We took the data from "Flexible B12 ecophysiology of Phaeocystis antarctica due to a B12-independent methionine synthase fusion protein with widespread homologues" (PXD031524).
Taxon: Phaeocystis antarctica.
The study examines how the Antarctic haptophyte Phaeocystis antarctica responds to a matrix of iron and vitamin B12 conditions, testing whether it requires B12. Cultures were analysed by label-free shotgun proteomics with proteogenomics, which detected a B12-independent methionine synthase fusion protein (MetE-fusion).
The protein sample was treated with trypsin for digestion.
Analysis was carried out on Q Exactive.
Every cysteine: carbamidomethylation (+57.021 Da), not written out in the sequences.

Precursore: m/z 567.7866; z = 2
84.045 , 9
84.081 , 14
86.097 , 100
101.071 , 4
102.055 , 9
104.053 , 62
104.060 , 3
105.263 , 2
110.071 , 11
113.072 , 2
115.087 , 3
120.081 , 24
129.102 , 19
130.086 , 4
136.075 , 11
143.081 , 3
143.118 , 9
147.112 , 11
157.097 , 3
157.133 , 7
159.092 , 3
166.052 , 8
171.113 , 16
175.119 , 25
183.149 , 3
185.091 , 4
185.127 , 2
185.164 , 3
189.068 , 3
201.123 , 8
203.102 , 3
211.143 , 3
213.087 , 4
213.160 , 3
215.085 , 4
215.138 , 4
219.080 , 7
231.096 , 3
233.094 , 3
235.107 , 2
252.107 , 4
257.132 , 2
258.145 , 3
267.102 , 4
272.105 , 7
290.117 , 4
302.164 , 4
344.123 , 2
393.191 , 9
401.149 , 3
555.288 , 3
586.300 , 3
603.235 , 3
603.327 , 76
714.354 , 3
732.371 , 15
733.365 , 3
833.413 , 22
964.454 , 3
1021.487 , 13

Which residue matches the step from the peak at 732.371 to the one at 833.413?
Observed 101.042, residue mass 101.048, matched to threonine (T).

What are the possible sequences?
LGMTEPISMR (0.99)

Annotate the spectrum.
immonium E-18 84.045 | immonium L/I 86.097 | immonium E 102.055 | immonium M 104.053 | a2 143.118 | b2 171.113 | y1 175.119 | internal-PI-28 183.149 | internal-GM 189.068 | internal-IS 201.123 | internal-TE-28 203.102 | internal-PI 211.143 | internal-TE-18 213.087 | internal-MT-18 215.085 | internal-SM 219.080 | internal-TE 231.096 | internal-MT 233.094 | internal-GMT-18 272.105 | internal-GMT 290.117 | y5(2+) 302.164 | y3 393.191 | y5-17 586.300 | y5 603.327 | y6-18 714.354 | y6 732.371 | y7 833.413 | y8 964.454 | y9 1021.487

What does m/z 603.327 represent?
m/z 603.327 represents y5, namely the last 5 residues (PISMR), charge 1+.